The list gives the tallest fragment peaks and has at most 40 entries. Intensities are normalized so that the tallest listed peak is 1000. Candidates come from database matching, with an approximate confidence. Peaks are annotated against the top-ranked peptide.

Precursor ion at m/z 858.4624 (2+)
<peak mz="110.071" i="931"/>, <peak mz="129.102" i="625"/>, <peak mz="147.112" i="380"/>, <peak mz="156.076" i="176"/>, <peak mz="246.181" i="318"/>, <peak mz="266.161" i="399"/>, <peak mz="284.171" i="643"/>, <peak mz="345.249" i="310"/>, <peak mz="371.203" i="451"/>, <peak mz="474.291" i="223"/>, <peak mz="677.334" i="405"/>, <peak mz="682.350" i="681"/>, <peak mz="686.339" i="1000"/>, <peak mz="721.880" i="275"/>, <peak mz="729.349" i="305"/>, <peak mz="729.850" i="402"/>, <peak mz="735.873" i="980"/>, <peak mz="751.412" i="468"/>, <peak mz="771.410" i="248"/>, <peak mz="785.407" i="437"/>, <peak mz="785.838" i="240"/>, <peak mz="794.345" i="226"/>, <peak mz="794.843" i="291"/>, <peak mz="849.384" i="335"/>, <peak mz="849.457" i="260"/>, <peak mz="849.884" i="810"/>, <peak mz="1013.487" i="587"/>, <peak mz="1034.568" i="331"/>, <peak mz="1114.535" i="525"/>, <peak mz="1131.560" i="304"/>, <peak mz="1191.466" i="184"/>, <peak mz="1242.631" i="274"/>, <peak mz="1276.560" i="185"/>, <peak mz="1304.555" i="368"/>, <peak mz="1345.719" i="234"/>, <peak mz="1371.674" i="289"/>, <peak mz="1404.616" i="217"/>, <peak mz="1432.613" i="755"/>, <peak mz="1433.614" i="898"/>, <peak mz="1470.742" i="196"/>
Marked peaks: 147.112 is y1 +K; 246.181 is y2 +V; 345.249 is y3 +V; 474.291 is y4 +E; 1034.568 is y9; 1345.719 is y12 +PVD; 751.412 is y13++ +R; 371.203 is b3 +VDR; 682.350 is b6 +PVD; 1013.487 is b9 +TTE; 1114.535 is b10 +T; 1242.631 is b11 +K; 1371.674 is b12 +E; 686.339 is b12++; 1470.742 is b13 +V; 735.873 is b13++; 785.407 is b14++ +V; 129.102 is y1-H2O; 677.334 is b12-H2O++; 849.457 is p-H2O++
Possible peptides:
1) VDRPVDTTETKEVVK: 0.99
Elemental formula: C73H126N20O27 | Error: +0.1 ppm | Matched intensity: 52% | Backbone bonds with an ion: 9 of 14 | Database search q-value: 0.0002 | Source protein: Titin (TTN, Q8WZ42) | Position in protein: 1964-1978 | Protein's organism: Homo sapiens | Order not shown by the fragments: V1-D2, P4-D6, T7-E9

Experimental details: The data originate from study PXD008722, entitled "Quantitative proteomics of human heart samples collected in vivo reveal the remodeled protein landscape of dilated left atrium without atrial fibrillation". The sample comes from Homo sapiens. Experimental condition: material: right atrium biopsy; clinical group: mitral valve regurgitation; fraction: 12. Proteins were proteolysed with trypsin. Acquisition details: instrument Q Exactive, fragmentation HCD.